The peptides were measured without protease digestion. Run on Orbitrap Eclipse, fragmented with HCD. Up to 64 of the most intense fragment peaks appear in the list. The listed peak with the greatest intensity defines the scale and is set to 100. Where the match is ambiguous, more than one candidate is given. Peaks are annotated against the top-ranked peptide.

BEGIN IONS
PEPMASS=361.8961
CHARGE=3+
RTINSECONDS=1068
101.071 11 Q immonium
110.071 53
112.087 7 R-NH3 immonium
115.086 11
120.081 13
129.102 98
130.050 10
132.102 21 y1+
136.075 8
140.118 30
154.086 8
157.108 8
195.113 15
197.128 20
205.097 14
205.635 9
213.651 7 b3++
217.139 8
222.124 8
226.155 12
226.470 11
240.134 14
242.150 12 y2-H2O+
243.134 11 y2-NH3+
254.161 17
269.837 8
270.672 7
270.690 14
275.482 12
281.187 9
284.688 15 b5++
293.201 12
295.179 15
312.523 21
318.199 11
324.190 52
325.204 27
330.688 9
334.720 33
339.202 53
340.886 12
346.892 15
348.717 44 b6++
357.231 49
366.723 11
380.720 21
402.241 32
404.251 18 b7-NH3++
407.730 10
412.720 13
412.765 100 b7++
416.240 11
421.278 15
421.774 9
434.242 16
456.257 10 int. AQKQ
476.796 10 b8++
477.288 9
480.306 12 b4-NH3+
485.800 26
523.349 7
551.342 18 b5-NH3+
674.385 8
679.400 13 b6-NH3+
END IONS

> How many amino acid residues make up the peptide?
It has 9 residues.

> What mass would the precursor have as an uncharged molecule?
1082.666 Da, found by subtracting 1.00728 from the m/z and multiplying the difference by 3.

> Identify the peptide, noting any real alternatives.
RLRAAQKQL (99%)

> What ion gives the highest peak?
m/z 412.765 represents b7++, namely the first 7 residues (RLRAAQK), charge 2+.

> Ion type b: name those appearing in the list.
b3, b5, b6, b7 and b8.

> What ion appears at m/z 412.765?
That peak, m/z 412.765, is b7++: the first 7 residues (RLRAAQK), charge 2+.